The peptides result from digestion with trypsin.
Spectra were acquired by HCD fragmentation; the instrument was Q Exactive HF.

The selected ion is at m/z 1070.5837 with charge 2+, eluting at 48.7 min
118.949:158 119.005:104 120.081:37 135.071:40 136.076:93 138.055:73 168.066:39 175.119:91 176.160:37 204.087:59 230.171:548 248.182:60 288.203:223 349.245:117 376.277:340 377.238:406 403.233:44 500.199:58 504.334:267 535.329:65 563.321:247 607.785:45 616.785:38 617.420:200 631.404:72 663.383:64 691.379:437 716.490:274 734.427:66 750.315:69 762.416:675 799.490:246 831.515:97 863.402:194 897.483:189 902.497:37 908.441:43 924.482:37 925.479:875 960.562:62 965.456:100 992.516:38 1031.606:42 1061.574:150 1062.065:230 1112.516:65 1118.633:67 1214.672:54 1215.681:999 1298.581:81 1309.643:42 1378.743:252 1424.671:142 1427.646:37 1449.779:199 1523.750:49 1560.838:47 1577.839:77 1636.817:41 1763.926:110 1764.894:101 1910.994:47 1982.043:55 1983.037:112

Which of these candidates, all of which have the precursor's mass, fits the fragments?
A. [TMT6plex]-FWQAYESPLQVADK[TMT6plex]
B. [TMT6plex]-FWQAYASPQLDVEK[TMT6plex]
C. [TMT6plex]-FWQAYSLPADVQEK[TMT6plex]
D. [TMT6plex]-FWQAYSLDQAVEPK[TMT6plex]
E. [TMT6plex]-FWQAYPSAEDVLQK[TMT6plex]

E.

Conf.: near certain, 99%
Ions assigned: {"y1": 376.277, "y2": 504.334, "y3": 617.420, "y4": 716.490, "y5": 831.515, "y6": 960.562, "y7": 1031.606, "y8": 1118.633, "y9": 1215.681, "y10": 1378.743, "y11": 1449.779, "y12": 1577.839, "y13": 1763.926, "b1": 377.238, "b2": 563.321, "b3": 691.379, "b4": 762.416, "b5": 925.479, "b9": 1309.643, "b10": 1424.671, "b11": 1523.750, "b12": 1636.817, "b13": 1764.894, "a1": 349.245, "a2": 535.329, "a3": 663.383, "a5": 897.483, "parent-H2O^2": 1061.574, "parent-NH3^2": 1062.065, "internal-PSAED": 500.199, "F immonium": 120.081, "Y immonium": 136.076, "intact tag": 230.171}